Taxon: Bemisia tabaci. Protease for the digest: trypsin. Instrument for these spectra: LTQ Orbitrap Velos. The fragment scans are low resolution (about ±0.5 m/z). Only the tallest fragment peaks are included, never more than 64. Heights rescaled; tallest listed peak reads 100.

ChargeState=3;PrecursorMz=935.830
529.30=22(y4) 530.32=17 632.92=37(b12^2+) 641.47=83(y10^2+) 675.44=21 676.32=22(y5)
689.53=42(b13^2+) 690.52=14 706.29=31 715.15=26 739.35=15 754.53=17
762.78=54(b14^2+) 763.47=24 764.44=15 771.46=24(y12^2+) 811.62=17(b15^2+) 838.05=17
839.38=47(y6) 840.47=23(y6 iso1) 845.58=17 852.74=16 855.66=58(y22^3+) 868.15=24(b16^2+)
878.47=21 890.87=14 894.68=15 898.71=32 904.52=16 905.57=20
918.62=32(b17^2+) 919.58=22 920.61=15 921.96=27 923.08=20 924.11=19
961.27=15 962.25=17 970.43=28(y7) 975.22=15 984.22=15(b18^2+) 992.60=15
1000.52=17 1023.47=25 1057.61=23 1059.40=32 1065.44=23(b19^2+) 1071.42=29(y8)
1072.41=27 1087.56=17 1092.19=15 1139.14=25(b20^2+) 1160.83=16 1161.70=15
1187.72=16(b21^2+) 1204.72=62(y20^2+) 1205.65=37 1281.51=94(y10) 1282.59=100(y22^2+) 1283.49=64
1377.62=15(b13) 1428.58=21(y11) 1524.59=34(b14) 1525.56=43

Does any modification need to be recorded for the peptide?
Nope.

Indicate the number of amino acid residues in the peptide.
24 residues long.

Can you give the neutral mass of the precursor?
Evaluating 3 × (m/z − 1.00728) gives 2804.468 Da.

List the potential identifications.
IKGVSHADDLLDIFPLTMYFPERK
Conf.: 99%